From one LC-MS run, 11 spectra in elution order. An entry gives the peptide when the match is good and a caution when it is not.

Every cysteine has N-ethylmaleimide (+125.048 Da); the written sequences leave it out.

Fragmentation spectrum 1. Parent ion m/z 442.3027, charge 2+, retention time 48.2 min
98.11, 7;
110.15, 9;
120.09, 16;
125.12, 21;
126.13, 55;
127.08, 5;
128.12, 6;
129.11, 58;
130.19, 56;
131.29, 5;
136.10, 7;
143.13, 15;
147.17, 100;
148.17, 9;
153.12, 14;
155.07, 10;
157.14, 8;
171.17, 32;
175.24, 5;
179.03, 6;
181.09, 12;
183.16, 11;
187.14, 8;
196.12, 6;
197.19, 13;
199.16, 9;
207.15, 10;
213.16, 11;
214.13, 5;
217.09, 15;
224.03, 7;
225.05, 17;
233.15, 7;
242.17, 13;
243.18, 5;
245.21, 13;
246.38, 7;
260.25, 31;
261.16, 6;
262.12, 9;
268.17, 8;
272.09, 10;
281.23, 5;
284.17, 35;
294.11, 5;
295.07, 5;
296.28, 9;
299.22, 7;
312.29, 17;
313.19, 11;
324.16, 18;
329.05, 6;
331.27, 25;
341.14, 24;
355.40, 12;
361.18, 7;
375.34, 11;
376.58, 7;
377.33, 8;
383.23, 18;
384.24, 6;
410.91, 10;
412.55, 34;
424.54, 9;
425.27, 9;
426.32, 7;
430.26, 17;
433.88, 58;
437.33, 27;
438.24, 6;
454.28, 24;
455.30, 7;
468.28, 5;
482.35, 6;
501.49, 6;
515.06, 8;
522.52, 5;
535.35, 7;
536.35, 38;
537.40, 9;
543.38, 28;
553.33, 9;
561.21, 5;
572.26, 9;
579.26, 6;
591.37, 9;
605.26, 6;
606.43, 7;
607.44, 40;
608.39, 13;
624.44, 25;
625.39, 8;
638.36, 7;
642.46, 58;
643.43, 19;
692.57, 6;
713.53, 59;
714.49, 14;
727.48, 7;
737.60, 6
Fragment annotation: 147.17 y1, 260.25 y2, 331.27 y3, 430.26 y4, 543.38 y5, 642.46 y6, 713.53 y7, 171.17 b1, 242.17 b2, 341.14 b3, 454.28 b4, 553.33 b5, 624.44 b6, 737.60 b7, 129.11 y1-H2O, 324.16 b3-NH3, 437.33 b4-NH3, 535.35 b5-H2O, 536.35 b5-NH3, 606.43 b6-H2O, 607.44 b6-NH3, 143.13 a1, 438.24 b4-NH3 13C, 455.30 b4 13C, 537.40 b5-NH3 13C, 608.39 b6-NH3 13C, 643.43 y6 13C, 714.49 y7 13C
First choice: [Acetyl]-KAVLVALK - 90%
Calculated monoisotopic mass: 882.5902 Da
Matched intensity: 47%
Order not shown by the fragments: none

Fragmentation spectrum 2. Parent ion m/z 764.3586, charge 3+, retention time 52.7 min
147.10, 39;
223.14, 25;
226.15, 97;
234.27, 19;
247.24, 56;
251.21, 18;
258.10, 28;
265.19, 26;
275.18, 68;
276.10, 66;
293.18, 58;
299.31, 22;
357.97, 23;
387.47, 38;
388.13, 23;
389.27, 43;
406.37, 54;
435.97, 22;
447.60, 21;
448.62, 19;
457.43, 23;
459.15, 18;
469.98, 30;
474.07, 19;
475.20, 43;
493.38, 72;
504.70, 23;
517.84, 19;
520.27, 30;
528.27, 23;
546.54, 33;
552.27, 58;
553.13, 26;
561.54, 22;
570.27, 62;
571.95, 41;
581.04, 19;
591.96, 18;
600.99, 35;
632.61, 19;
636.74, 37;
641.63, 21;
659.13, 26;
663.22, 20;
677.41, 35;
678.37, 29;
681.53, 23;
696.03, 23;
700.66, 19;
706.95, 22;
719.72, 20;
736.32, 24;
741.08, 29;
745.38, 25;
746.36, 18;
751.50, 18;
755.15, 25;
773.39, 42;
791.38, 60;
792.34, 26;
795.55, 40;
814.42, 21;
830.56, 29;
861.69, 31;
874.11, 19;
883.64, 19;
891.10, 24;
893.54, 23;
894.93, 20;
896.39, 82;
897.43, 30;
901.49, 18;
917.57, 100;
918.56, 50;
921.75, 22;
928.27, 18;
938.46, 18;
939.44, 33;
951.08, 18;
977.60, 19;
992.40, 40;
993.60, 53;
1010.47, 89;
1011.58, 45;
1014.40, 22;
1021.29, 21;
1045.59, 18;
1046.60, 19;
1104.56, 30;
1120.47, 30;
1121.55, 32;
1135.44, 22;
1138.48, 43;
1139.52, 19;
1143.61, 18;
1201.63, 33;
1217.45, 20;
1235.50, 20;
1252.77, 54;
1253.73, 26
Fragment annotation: 147.10 y1, 276.10 y2, 389.27 y3, 552.27 y4, 795.55 y6, 896.39 y7, 1010.47 y8, 1138.48 y9, 570.27 y9^2+, 293.18 b2, 406.37 b3, 493.38 b4, 247.24 b4^2+, 791.38 b7, 938.46 b8, 469.98 b8^2+, 520.27 b9^2+, 641.63 b11^2+, 258.10 y2-H2O, 275.18 b2-H2O, 773.39 b7-H2O, 265.19 a2, 677.41 y11^2+ or b6, 553.13 y4 13C, 792.34 b7 13C, 897.43 y7 13C, 1011.58 y8 13C, 1139.52 y9 13C
First choice: [Acetyl]-LHISPSNM[Oxidation]TNQNTNEYLEK - 85%
Calculated monoisotopic mass: 2290.0536 Da
Matched intensity: 39%
Order not shown by the fragments: L1-H2, P5-N7, N14-E15

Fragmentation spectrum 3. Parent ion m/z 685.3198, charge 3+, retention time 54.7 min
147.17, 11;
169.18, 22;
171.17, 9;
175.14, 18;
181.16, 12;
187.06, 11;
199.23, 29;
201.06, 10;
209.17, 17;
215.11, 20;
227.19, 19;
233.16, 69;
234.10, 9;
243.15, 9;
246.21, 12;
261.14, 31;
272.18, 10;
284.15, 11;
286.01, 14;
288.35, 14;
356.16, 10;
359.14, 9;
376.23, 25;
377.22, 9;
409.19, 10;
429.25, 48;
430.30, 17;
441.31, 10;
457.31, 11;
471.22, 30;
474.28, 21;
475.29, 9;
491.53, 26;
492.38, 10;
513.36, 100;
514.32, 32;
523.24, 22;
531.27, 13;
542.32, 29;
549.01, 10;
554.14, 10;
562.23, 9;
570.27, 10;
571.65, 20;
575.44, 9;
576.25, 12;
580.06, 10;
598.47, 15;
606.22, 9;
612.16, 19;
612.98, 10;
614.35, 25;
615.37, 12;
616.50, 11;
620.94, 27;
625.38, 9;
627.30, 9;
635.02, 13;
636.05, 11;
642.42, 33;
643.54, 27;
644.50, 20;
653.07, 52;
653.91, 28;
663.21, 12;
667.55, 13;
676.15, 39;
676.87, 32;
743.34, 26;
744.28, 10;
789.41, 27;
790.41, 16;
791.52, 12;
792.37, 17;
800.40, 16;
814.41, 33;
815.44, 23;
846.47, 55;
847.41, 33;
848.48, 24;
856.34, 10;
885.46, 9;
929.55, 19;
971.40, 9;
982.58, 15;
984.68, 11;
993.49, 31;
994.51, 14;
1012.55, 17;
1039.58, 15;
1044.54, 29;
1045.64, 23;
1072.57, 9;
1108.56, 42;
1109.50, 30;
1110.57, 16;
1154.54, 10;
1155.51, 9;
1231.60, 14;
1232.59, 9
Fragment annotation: 147.17 y1, 429.25 y4, 614.35 y6, 743.34 y7, 814.41 y8, 885.46 y9, 982.58 y10, 1039.58 y11, 1154.54 y12, 792.37 y16^2+, 227.19 b2, 356.16 b3, 471.22 b4, 542.32 b5, 620.94 b12^2+, 642.42 y13-H2O^2+, 209.17 b2-H2O, 430.30 y4 13C, 615.37 y6 13C, 744.28 y7 13C, 1155.51 y12 13C
First choice: [Acetyl]-LAEDAPNFDGPAAEGQPGQK - 85%
Calculated monoisotopic mass: 2052.9389 Da
Matched intensity: 22%
Order not shown by the fragments: L1-A2, P6-F8, G15-Q16, P17-Q19

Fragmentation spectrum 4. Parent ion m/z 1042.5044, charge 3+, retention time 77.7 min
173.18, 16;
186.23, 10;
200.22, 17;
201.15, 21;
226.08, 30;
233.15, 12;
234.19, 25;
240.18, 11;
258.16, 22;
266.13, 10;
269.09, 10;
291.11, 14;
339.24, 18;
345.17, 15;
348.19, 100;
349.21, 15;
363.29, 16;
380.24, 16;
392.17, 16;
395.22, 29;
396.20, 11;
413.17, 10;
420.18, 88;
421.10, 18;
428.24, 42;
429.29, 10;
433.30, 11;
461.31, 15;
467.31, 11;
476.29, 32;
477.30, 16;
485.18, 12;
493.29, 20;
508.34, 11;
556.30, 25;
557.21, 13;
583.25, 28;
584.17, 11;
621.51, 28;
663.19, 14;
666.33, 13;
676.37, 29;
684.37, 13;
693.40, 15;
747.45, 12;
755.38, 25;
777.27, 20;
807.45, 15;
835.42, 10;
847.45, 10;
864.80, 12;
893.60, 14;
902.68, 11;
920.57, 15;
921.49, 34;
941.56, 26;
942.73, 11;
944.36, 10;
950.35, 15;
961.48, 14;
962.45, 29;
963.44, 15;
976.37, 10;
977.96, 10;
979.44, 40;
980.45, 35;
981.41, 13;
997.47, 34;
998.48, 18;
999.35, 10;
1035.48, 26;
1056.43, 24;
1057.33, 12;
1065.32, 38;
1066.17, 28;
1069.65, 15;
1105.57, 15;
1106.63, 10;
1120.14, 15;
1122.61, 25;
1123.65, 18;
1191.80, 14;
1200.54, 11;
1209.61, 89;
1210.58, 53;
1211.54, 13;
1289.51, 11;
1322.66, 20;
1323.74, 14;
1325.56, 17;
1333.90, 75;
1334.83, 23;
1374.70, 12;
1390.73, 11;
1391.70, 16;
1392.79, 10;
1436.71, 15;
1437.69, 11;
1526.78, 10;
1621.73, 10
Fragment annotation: 234.19 y2, 363.29 y3, 476.29 y4, 676.37 y6, 747.45 y7, 921.49 y9, 461.31 y9^2+, 1035.48 y10, 1122.61 y11, 1209.61 y12, 1322.66 y13, 1436.71 y14, 1621.73 y16, 1065.32 y21^2+, 997.47 b9, 1391.70 b13, 902.68 b17^2+, 1325.56 b26^2+, 345.17 y3-H2O, 1105.57 y11-NH3, 420.18 b4-H2O, 583.25 b5-H2O, 979.44 b9-H2O, 893.60 b17-H2O^2+, 421.10 b4-H2O 13C, 998.48 b9 13C, 1106.63 y11-NH3 13C, 1123.65 y11 13C, 1210.58 y12 13C, 1323.74 y13 13C, 1392.79 b13 13C, 1437.69 y14 13C
First choice: TGQEYKPGNPPAEIGQNISSNSSASILESK, carrying a sodium ion in place of a proton (+21.982 Da) at an undetermined site - 90%

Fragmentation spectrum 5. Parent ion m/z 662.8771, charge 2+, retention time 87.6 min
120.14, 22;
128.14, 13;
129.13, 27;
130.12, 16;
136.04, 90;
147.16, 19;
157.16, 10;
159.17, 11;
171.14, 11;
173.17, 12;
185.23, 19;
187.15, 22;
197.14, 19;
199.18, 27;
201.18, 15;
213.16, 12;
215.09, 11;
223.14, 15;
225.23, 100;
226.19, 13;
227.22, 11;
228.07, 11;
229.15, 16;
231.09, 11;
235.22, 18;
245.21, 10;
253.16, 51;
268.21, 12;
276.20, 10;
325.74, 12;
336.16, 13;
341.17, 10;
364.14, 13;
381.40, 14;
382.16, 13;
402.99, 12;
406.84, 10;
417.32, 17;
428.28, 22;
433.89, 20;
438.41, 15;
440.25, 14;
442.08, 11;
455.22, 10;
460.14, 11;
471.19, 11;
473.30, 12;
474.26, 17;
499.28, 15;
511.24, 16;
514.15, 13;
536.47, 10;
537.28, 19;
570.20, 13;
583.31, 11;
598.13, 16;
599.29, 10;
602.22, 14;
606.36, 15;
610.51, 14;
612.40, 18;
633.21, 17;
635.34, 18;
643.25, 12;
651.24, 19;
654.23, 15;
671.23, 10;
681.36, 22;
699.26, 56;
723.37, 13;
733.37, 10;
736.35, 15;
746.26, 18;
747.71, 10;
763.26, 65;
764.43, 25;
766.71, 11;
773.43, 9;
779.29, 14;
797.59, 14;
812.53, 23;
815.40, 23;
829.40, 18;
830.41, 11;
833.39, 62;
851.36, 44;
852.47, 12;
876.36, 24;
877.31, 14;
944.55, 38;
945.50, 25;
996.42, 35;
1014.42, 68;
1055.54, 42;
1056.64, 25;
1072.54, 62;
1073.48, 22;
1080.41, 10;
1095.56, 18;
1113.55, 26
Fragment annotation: 147.16 y1, 276.20 y2, 474.26 y4, 602.22 y5, 829.40 y8, 944.55 y9, 1072.54 y10, 253.16 b2, 381.40 b3, 723.37 b7, 851.36 b8, 129.13 y1-H2O, 235.22 b2-H2O, 364.14 b3-NH3, 833.39 b8-H2O, 225.23 a2, 830.41 y8 13C, 852.47 b8 13C, 945.50 y9 13C, 1073.48 y10 13C
First choice: [Delta:H(2)C(2)]-ILQDGGLQVVEK - 75%

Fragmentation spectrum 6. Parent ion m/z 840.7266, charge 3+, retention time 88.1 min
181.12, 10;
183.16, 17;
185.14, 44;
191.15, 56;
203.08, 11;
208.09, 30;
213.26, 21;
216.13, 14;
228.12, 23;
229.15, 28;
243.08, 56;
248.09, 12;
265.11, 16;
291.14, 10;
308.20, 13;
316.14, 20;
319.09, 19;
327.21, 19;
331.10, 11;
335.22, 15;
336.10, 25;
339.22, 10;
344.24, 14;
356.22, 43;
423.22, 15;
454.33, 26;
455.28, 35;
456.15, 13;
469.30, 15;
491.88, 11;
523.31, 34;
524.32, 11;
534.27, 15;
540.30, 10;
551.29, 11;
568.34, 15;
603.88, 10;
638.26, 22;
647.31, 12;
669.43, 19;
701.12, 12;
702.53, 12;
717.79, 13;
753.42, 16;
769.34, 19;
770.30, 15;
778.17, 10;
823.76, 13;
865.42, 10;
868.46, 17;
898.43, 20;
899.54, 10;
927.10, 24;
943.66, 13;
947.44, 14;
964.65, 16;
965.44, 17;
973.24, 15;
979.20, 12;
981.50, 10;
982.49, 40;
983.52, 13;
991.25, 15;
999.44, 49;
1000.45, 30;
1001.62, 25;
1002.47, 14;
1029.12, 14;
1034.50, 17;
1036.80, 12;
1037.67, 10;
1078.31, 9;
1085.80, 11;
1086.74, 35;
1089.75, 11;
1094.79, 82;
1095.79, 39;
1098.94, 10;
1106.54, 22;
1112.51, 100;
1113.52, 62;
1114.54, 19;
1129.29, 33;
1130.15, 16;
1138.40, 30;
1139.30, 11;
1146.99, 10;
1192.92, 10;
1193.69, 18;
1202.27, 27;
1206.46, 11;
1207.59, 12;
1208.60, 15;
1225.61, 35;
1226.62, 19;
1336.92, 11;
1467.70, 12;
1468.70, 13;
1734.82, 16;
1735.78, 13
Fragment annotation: -
First choice: no confident match

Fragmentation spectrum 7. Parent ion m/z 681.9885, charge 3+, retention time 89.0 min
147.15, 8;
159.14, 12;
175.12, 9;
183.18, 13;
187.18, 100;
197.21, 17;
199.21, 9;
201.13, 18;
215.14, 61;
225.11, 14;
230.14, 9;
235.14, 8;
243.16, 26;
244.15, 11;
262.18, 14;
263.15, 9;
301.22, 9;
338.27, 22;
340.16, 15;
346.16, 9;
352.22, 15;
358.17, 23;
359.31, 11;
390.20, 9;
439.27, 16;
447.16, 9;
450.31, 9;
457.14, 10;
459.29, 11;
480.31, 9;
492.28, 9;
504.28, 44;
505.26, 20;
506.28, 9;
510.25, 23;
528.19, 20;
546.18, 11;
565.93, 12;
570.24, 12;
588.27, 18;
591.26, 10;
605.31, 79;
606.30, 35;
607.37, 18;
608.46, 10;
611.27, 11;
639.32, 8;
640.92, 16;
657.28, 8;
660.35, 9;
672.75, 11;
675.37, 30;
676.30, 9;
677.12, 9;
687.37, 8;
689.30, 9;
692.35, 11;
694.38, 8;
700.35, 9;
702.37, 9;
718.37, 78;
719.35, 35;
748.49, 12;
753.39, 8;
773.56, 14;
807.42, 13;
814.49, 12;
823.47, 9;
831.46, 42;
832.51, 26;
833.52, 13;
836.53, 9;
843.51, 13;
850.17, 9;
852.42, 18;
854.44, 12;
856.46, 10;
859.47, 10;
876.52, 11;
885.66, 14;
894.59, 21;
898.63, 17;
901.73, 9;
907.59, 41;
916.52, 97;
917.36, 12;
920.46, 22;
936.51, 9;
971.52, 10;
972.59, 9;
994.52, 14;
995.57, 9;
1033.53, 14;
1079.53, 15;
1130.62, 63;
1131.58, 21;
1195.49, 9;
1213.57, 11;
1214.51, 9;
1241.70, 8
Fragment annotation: 147.15 y1, 262.18 y2, 390.20 y3, 447.16 y4, 504.28 y5, 605.31 y6, 718.37 y7, 831.46 y8, 994.52 y9, 243.16 b2, 358.17 b3, 936.51 b8, 1213.57 b10, 700.35 y7-H2O, 814.49 y8-NH3, 225.11 b2-H2O, 340.16 b3-H2O, 215.14 a2, 588.27 b5-H2O or y6-NH3, 1195.49 b10-H2O or y11, 719.35 y7 13C, 832.51 y8 13C, 995.57 y9 13C, 1214.51 b10 13C
First choice: [Acetyl]-TVDFTQDSNYLLTGGQDK - 80%

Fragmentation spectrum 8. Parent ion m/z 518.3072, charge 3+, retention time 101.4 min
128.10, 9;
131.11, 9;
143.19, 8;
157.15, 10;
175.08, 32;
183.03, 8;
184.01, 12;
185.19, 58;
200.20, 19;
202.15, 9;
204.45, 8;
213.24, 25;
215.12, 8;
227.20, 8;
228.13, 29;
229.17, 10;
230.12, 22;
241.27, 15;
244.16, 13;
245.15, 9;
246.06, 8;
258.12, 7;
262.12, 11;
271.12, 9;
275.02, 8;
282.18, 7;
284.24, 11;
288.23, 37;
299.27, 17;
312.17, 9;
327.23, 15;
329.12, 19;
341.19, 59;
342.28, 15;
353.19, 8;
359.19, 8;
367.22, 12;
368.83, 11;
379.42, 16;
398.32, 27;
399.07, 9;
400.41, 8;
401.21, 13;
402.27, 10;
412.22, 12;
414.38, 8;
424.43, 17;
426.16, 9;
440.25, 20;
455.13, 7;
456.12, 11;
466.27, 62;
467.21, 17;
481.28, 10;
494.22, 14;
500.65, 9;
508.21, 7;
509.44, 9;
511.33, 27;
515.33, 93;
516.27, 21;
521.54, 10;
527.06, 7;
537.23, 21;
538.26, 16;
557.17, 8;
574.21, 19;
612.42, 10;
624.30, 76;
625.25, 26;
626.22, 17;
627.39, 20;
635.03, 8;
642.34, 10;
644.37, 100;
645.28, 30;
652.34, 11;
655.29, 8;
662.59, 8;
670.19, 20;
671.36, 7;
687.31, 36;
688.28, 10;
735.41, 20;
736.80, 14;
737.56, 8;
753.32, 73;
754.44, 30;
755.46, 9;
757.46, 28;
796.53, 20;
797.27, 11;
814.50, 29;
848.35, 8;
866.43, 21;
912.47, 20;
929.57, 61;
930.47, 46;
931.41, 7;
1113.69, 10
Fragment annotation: 175.08 y1, 288.23 y2, 401.21 y3, 515.33 y4, 258.12 y4^2+, 644.37 y5, 757.46 y6, 379.42 y6^2+, 814.50 y7, 929.57 y8, 1113.69 y10, 213.24 b2, 341.19 b3, 440.25 b4, 511.33 b5, 796.53 b8, 157.15 y1-H2O, 627.39 y5-NH3, 185.19 a2, 624.30 b6 or b12-H2O^2+, 516.27 y4 13C, 645.28 y5 13C, 930.47 y8 13C
First choice: IVQVALN[Deamidated]GLENILR - 90%
Calculated monoisotopic mass: 1551.8984 Da
Matched intensity: 44%
Order not shown by the fragments: I1-V2

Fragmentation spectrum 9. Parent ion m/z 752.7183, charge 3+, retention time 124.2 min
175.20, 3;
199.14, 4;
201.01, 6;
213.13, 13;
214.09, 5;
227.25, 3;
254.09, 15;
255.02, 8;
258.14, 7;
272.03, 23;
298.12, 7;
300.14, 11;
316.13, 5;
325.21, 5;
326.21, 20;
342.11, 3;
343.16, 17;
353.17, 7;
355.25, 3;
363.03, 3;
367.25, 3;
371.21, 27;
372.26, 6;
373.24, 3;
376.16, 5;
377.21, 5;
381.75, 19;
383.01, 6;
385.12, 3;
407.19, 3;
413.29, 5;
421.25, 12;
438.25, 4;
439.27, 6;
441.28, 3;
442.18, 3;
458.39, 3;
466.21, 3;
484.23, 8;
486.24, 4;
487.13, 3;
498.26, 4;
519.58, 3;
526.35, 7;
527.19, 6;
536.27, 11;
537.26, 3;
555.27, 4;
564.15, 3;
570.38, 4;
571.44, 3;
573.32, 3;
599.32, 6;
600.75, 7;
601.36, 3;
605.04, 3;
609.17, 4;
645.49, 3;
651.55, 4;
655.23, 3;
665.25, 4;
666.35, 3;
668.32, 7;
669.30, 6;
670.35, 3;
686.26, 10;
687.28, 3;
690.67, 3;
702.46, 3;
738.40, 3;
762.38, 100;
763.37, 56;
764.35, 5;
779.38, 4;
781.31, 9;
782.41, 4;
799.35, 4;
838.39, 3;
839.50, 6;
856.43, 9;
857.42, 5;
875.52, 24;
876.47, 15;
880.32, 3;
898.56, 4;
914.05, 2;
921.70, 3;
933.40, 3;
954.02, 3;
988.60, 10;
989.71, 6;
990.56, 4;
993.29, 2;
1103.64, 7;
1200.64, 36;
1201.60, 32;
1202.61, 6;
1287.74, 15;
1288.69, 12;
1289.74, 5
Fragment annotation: 175.20 y1, 421.25 y3, 536.27 y4, 665.25 y5, 762.38 y6, 381.75 y6^2+, 875.52 y7, 988.60 y8, 1103.64 y9, 1200.64 y10, 1287.74 y11, 272.03 b2, 371.21 b3, 484.23 b4, 599.32 b5, 300.14 b5^2+, 686.26 b6, 799.35 b7, 856.43 b8, 254.09 b2-H2O, 353.17 b3-H2O, 466.21 b4-H2O, 668.32 b6-H2O, 781.31 b7-H2O, 838.39 b8-H2O, 343.16 a3, 372.26 b3 13C, 537.26 y4 13C, 687.28 b6 13C, 763.37 y6 13C, 876.47 y7 13C, 989.71 y8 13C, 1201.60 y10 13C, 1288.69 y11 13C
First choice: [Acetyl]-NDVLDSLGISPDLLPEDFVR - 80%

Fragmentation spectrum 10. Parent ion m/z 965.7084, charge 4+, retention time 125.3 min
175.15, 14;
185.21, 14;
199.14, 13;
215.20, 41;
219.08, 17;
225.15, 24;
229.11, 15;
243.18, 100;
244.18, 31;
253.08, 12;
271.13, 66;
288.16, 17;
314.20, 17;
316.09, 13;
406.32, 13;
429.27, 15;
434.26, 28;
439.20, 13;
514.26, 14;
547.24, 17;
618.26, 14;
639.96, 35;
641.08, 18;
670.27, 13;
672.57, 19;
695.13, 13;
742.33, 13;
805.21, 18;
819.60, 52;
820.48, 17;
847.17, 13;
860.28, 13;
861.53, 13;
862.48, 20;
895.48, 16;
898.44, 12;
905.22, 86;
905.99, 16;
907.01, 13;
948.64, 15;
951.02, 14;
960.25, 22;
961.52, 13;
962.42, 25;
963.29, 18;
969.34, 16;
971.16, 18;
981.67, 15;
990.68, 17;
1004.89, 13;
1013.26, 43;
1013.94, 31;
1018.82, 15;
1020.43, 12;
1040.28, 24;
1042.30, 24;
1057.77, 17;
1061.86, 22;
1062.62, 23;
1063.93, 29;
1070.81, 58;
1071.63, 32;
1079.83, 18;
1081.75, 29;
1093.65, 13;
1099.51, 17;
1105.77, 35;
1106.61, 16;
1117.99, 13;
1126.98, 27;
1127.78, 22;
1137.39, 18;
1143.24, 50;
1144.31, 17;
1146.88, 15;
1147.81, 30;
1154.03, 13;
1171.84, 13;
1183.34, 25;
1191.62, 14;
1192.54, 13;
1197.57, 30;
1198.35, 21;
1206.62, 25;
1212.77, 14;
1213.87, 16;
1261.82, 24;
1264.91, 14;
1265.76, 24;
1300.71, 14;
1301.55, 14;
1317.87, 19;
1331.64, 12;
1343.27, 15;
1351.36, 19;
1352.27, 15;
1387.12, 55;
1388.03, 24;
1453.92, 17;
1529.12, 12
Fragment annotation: 175.15 y1, 288.16 y2, 639.96 y10^2+, 819.60 y13^2+, 905.22 y15^2+, 962.42 y16^2+, 1013.26 y17^2+, 1070.81 y18^2+, 1126.98 y19^2+, 1300.71 y22^2+, 1351.36 y23^2+, 1387.12 y24^2+, 1081.75 y28^3+, 1143.24 y30^3+, 1197.57 y31^3+, 271.13 b2, 434.26 b3, 547.24 b4, 618.26 b5, 1331.64 b12, 969.34 b17^2+, 1105.77 b29^3+, 253.08 b2-H2O, 243.18 a2, 961.52 precursor-H2O^4+
First choice: [Acetyl]-DLYLASVFHATAFELDTDGNPFDQDIYGREELR - 60%

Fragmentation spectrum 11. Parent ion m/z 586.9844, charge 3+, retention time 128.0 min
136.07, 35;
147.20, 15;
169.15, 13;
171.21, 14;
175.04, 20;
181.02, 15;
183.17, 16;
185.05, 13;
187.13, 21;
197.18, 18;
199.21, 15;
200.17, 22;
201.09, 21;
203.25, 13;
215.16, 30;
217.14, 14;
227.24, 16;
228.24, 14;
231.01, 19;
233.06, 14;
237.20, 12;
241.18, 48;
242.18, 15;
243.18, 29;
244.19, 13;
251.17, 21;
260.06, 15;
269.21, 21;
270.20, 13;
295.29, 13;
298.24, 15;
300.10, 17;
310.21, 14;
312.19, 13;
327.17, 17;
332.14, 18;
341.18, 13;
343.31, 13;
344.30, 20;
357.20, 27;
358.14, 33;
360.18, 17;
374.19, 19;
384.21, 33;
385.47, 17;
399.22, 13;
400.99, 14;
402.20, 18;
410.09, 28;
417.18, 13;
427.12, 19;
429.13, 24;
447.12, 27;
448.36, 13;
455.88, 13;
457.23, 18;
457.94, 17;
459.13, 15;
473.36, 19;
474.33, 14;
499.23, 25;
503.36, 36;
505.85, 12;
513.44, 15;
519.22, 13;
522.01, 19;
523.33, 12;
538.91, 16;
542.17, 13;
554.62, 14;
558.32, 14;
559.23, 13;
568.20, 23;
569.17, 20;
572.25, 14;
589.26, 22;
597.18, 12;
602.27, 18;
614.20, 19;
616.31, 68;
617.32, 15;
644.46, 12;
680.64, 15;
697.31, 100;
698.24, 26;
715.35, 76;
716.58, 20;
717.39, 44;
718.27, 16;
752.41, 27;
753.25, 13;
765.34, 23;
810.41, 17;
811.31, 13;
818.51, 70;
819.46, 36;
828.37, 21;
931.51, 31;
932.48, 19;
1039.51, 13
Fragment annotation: 147.20 y1, 374.19 y3, 503.36 y4, 616.31 y5, 717.39 y6, 818.51 y7, 931.51 y8, 269.21 b2, 384.21 b3, 499.23 b4, 614.20 b5, 715.35 b6, 358.14 b6^2+, 828.37 b7, 522.01 b9^2+, 572.25 b10^2+, 357.20 y3-NH3, 251.17 b2-H2O, 697.31 b6-H2O, 241.18 a2, 617.32 y5 13C, 698.24 b6-H2O 13C, 718.27 y6 13C, 819.46 y7 13C, 932.48 y8 13C
First choice: [Acetyl]-ILDDDTIITTLENLK - 85%
Calculated monoisotopic mass: 1757.9299 Da
Matched intensity: 40%
Order not shown by the fragments: I1-L2, N13-L14

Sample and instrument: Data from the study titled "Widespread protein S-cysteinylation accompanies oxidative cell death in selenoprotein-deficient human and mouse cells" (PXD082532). The study's record names Homo sapiens and Mus musculus. Experimental condition: extract: in-gel tryptic digest. The sample was digested using trypsin. Instrument: Orbitrap Fusion Lumos (fragmentation by HCD). Expect fragment mass errors of up to 0.5 m/z.